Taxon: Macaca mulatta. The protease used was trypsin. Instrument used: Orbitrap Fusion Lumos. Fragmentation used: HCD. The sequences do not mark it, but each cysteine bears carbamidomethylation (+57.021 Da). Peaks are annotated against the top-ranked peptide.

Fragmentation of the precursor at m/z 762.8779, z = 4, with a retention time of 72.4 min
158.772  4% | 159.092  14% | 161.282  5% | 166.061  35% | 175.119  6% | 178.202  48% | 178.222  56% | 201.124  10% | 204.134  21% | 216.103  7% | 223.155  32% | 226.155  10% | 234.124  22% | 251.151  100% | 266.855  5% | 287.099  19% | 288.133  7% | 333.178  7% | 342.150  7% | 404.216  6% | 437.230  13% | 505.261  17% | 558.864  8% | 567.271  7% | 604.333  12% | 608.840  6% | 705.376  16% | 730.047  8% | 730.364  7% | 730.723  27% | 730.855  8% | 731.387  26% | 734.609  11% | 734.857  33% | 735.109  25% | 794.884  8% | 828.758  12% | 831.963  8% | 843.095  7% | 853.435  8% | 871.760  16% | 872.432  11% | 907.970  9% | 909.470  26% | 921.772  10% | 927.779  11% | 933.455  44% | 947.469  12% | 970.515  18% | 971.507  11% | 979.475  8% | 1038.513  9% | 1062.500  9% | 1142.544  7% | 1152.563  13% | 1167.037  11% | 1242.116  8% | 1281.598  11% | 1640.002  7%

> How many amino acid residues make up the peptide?
Residue count: 27.

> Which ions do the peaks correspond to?
159.092: imm. W; 204.134: y2; 223.155: a2; 251.151: b2; 333.178: y3; 404.216: y4; 437.230: b3; 505.261: y5; 604.333: y6; 705.376: y7; 734.609: y26^4+; 734.857: y26^4+ M+1; 735.109: y26^4+ M+2; 909.470: y9; 933.455: y25^3+; 1038.513: y10; 1152.563: y11; 1242.116: y23^2+; 1281.598: y12

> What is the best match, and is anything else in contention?
IHWESASLLRSEETKENEGFTVTAEGK [99%]